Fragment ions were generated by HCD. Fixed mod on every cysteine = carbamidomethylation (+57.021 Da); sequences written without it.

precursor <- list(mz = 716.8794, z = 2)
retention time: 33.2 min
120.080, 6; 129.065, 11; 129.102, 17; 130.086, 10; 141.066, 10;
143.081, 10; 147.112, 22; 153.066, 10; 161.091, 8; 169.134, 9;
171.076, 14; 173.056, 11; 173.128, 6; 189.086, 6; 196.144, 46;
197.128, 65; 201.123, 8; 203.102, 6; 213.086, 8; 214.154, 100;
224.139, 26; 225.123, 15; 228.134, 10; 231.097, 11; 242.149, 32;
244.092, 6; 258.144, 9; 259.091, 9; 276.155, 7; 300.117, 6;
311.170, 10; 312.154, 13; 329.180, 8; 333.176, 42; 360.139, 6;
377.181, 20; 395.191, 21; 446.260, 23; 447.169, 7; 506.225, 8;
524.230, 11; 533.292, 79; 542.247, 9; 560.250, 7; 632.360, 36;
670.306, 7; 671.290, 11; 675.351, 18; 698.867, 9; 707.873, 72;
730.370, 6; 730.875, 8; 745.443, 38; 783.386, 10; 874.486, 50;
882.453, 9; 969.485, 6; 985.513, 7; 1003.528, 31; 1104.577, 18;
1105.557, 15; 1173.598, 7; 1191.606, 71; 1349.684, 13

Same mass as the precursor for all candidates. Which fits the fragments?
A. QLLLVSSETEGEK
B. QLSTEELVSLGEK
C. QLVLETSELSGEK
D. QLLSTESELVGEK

B
Count of matched b and y ions: 5 for A, 13 for B, 6 for C and 5 for D.

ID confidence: 0.99
Identified fragments: 129.102 y1-H2O | 130.086 y1-NH3 | 147.112 y1 | 161.091 ST-CO internal | 171.076 ST-H2O internal | 173.128 LS-CO internal | 189.086 ST internal | 201.123 LS internal | 203.102 TE-CO internal | 213.086 TE-H2O internal | 214.154 a2 | 224.139 b2-H2O | 225.123 b2-NH3 | 231.097 TE internal | 242.149 b2 | 258.144 y2-H2O | 259.091 EE internal | 276.155 y2 | 311.170 b3-H2O | 312.154 b3-NH3 | 329.180 b3 | 333.176 y3 | 360.139 TEE internal | 446.260 y4 | 447.169 STEE internal | 533.292 y5 | 542.247 b5-NH3 | 632.360 y6 | 670.306 b6-H2O | 671.290 b6-NH3 | 707.873 p-H2O++ | 745.443 y7 | 783.386 b7-H2O | 874.486 y8 | 882.453 b8-H2O | 969.485 b9-H2O | 985.513 y9-H2O | 1003.528 y9 | 1104.577 y10 | 1173.598 y11-H2O | 1191.606 y11